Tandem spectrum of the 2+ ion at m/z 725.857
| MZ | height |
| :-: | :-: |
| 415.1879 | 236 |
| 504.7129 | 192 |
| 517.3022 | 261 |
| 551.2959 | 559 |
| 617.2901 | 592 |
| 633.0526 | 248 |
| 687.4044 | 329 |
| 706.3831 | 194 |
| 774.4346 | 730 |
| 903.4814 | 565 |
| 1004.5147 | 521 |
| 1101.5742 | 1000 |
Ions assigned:
517.3022: y5
551.2959: y11++
687.4044: y7
774.4346: y8
903.4814: y9
1004.5147: y10
1101.5742: y11
Hits: {"GYEPTESGLADALK": 0.90}
Formula: C63H99N15O24
Cleavages seen: 6 of 13
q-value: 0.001
Measured neutral mass: 1449.699 Da
Order not fixed by the main ion series: G1-E3, G8-L9, A10-K14

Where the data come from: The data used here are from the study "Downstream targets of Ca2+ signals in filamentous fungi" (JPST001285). The proteins underwent trypsin digestion. Fragmentation by HCD; spectra measured on Q Exactive.